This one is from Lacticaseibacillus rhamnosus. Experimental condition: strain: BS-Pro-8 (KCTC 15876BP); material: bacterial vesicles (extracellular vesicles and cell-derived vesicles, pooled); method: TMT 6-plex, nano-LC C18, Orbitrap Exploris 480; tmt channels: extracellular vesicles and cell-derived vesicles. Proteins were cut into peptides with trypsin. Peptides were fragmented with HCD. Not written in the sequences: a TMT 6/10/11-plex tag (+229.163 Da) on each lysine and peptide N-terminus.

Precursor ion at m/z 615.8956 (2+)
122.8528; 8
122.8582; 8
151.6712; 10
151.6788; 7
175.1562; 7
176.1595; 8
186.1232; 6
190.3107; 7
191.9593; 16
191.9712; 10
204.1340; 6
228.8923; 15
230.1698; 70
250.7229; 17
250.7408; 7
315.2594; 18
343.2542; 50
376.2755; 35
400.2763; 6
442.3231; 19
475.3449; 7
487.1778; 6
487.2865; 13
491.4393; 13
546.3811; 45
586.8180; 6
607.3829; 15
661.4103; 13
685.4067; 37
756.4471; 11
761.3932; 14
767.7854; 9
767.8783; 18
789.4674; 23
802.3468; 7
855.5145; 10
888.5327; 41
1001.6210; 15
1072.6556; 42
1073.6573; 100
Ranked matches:
1) IVQDAVK (confident, 99%)
Modified residues: only the fixed ones; Elemental formula: C50[13C]8H101N11[15N]2O15; Theoretical neutral mass: 1229.7749 Da; Matched intensity: 51%; Observed mass: 1229.777 Da
Peak labels: intact tag (230.1698), a1 (315.2594), b1 (343.2542), y1 (376.2755), b2 (442.3231), y2 (475.3449), y3 (546.3811), precursor-NH3^2 (607.3829), y4 (661.4103), b4 (685.4067), b5 (756.4471), y5 (789.4674), b6 (855.5145), y6 (888.5327)